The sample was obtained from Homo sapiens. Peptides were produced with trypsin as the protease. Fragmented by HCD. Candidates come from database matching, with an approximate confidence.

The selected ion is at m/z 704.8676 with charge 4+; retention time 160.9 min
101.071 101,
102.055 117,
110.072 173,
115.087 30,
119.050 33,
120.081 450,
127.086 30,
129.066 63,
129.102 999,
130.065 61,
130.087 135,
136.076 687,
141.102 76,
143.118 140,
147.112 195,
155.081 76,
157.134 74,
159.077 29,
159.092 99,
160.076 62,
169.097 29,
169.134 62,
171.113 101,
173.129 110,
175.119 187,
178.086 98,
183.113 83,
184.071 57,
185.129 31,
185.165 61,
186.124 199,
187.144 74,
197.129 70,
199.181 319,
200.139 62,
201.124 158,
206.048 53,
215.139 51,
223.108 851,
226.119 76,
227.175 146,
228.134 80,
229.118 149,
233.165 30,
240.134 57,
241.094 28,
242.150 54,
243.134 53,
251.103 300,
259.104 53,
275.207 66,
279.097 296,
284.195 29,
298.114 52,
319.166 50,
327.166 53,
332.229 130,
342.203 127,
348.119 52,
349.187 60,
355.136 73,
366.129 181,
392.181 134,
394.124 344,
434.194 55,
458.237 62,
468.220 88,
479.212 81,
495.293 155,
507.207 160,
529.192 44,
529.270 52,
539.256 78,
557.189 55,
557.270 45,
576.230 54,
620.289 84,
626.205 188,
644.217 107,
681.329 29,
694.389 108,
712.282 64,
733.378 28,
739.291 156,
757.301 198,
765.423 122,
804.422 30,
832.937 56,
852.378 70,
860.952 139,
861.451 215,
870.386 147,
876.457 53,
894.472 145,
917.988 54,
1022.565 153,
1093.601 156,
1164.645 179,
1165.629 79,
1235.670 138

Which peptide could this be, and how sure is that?
SYDYDLIIIGGGSGGLAAAKEAAQYGKK
Est. probability: 99%

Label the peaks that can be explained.
- 101.071: immonium Q
- 102.055: immonium E
- 129.102: y1-H2O
- 130.087: y1-NH3
- 136.076: immonium Y
- 147.112: y1
- 223.108: a2
- 228.134: int IGG
- 242.150: int GLA
- 251.103: b2
- 259.104: int GGGS
- 275.207: y2
- 284.195: int IIG
- 332.229: y3
- 342.203: int DLI
- 348.119: b3-H2O
- 349.187: int YGK
- 366.129: b3
- 392.181: int YDL
- 394.124: int DYD
- 495.293: y4
- 507.207: int DYDL
- 529.192: b4
- 557.189: int YDYD
- 626.205: b5-H2O
- 644.217: b5
- 694.389: y6
- 739.291: b6-H2O
- 757.301: b6
- 765.423: y7
- 852.378: b7-H2O
- 860.952: y19^2
- 861.451: y19^2 M+1
- 870.386: b7
- 876.457: y8-H2O
- 894.472: y8
- 1022.565: y9
- 1093.601: y10
- 1164.645: y11
- 1235.670: y12

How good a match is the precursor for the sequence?
Error in ppm: +0.7 (calculated m/z 704.8671).

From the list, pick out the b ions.
b2, b3, b4, b5, b6 and b7.